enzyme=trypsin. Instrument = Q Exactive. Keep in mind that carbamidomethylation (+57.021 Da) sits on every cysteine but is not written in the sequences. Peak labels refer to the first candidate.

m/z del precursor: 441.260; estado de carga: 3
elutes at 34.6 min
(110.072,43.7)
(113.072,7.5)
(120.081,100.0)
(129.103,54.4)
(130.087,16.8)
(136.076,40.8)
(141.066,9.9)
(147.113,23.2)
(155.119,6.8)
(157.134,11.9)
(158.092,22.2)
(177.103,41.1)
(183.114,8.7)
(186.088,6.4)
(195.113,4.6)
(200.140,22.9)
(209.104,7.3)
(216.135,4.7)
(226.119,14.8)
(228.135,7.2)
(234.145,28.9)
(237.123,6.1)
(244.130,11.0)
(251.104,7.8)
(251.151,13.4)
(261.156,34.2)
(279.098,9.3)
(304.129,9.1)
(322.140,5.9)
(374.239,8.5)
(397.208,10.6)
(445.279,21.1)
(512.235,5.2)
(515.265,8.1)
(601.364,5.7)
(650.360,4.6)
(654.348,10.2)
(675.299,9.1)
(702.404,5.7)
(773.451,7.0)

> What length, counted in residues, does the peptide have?
The peptide is 13 residues long.

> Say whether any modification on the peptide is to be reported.
No, nothing to report.

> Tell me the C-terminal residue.
The residue is lysine (K).

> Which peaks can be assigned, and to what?
147.113 -> y1 +K, 261.156 -> y2 +N, 374.239 -> y3 +I, 445.279 -> y4 +A, 601.364 -> y6 +GV, 702.404 -> y7 +T, 773.451 -> y8 +A, 186.088 -> b2 +NA, 129.103 -> y1-H2O, 130.087 -> y1-NH3, 244.130 -> y2-NH3, 158.092 -> a2, 228.135 -> int(GVA), 110.072 -> immonium H

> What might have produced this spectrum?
{"NALLHATGVAINK": 0.99}